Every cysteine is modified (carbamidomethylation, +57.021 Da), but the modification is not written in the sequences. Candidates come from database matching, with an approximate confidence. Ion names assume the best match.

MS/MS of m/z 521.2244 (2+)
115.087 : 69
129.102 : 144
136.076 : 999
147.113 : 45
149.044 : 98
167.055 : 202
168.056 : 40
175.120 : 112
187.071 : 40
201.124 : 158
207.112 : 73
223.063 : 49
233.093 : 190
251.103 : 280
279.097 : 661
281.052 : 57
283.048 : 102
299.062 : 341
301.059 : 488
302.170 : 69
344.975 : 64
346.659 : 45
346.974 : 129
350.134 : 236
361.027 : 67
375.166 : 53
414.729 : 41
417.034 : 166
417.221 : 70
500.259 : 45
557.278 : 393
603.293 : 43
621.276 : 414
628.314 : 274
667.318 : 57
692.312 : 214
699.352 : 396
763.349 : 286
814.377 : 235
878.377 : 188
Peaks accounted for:
mz,ion
175.120,y1
417.221,y3
621.276,y5
692.312,y6
346.659,y6++
763.349,y7
878.377,y8
279.097,b2
350.134,b3
500.259,y4-CH4SO
557.278,y5-CH4SO
628.314,y6-CH4SO
699.352,y7-CH4SO
814.377,y8-CH4SO
251.103,a2
187.071,internal DA
136.076,immonium Y
ID: YDAAGM[+15.9949]QNR
Match probability: 0.99
Not ruled out: none
Modified residues: oxidation on M6
Calculated mass: 1040.4345 Da
Precursor error: -0.3 ppm
Share of listed intensity explained: 64%
Backbone bonds with an ion: 6 of 8
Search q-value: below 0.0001
Source protein: Broad substrate specificity ATP-binding cassette transporter ABCG2 (Abcg2, Q7TMS5)
Species: Mus musculus
Stretches of unproven order: G5-M6, Q7-N8

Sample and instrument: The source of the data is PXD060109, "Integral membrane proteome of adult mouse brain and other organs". The sample material stems from Mus musculus. Digestion protease: trypsin.